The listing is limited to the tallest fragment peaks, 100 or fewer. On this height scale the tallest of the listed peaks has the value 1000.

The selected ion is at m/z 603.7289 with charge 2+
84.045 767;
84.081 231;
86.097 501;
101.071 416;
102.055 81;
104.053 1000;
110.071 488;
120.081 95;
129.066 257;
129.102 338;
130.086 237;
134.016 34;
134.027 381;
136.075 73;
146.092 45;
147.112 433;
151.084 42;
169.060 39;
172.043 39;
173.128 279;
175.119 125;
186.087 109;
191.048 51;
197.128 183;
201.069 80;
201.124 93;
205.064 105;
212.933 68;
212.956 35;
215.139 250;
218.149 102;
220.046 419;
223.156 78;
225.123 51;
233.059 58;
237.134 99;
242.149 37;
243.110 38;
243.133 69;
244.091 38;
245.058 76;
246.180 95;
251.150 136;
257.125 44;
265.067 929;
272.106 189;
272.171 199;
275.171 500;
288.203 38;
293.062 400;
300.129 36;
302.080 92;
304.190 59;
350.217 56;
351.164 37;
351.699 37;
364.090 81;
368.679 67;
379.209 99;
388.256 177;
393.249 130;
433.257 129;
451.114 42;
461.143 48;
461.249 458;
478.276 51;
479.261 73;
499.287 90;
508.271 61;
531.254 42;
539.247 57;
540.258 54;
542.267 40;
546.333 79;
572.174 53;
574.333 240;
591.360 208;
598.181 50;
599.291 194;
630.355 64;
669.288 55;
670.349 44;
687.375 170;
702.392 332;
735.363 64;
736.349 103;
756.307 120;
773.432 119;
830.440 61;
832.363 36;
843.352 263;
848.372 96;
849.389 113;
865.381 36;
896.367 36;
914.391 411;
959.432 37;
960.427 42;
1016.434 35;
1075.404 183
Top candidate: MC[Carboxymethyl]ASSC[Carboxymethyl]DFVK
Confidence: almost certain
Competing matches: none close
Molecular formula: C48H75N11O19S3; Calculated mass: 1205.4403 Da; Share of listed intensity explained: 31%; Cleavages seen: 8 of 9; Measured neutral mass: 1205.443 Da; Order not shown by the fragments: none
Ions assigned:
- 84.081: imm(K-NH3)
- 104.053: imm(M)
- 120.081: imm(F)
- 129.102: y1-H2O
- 130.086: y1-NH3
- 147.112: y1
- 246.180: y2
- 265.067: a2
- 293.062: b2
- 393.249: y3
- 451.114: internal-SSC[Carboxymethyl]D
- 508.271: y4
- 669.288: y5
- 843.352: y7
- 914.391: y8
- 1075.404: y9

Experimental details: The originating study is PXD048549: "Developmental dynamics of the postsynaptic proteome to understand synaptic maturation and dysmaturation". The study's record names Callithrix jacchus and Mus musculus. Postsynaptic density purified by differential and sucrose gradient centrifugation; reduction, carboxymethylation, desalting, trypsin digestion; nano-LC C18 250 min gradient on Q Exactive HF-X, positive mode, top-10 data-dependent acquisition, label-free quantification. Conditions of this sample: health: normal; time: adult; extract: postsynaptic density fraction. Protease for the digest: trypsin. Instrument = Q Exactive HF-X; fragmentation = HCD.